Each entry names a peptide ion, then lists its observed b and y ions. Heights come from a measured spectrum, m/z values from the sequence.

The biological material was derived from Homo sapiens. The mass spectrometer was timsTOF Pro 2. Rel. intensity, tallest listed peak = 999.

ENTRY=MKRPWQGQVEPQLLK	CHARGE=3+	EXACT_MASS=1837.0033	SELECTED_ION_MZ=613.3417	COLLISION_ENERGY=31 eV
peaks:
373.28 (984) <y3+>
506.76 (353) <b8++>
598.39 (485) <y5+>
699.38 (617) <b5+>
789.94 (999) <y13++>
884.46 (338) <b7+>
1011.58 (162) <y9+>

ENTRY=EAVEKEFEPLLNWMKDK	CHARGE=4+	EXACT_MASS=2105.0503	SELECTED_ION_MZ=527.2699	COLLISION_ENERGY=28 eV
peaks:
201.09 (900) <b2+>
262.14 (592) <y2+>
354.18 (740) <y5++>
390.23 (123) <y3+>
429.20 (691) <b4+>
521.28 (530) <y4+>
524.29 (900) <y8++>
572.81 (999) <y9++>
707.35 (666) <y5+>
821.40 (456) <y6+>
903.96 (395) <y14++>
934.48 (703) <y7+>
962.45 (801) <b8+>

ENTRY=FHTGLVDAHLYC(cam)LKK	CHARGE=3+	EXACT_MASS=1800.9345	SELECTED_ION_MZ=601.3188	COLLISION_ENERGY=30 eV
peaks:
285.13 (747) <b2+>
386.18 (306) <b3+>
481.27 (828) <y7++>
489.74 (486) <b9++>
516.79 (198) <y8++>
546.29 (999) <b10++>
548.32 (108) <y4+>
655.36 (333) <b6+>
711.39 (252) <y5+>
759.41 (135) <y13++>
770.38 (432) <b7+>
824.47 (234) <y6+>
841.42 (387) <b8+>
1147.59 (90) <y9+>
1246.66 (198) <y10+>

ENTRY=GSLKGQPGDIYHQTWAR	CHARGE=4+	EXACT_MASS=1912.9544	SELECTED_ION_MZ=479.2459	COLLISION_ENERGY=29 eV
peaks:
286.16 (528) <b6++>
399.70 (999) <y6++>
432.24 (270) <y3+>
443.26 (819) <b5+>
533.28 (483) <y4+>
571.32 (292) <b6+>
661.34 (135) <y5+>
672.33 (112) <y11++>
798.40 (123) <y6+>

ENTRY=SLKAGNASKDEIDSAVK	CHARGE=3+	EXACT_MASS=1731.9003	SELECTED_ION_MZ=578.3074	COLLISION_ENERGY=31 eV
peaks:
317.22 (999) <y3+>
400.26 (434) <b4+>
404.25 (608) <y4+>
519.28 (239) <y5+>
581.80 (630) <y11++>
632.36 (239) <y6+>
702.85 (543) <y14++>
766.90 (956) <y15++>
876.43 (261) <y8+>
1004.53 (890) <y9+>
1091.56 (500) <y10+>

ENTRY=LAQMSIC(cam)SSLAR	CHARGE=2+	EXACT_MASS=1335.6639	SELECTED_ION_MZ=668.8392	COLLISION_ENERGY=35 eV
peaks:
313.19 (319) <b3+>
444.23 (241) <b4+>
446.27 (325) <y4+>
531.26 (132) <b5+>
533.30 (313) <y5+>
644.34 (138) <b6+>
693.33 (632) <y6+>
806.42 (217) <y7+>
893.45 (999) <y8+>
1024.49 (433) <y9+>
1152.55 (385) <y10+>
1223.59 (470) <y11+>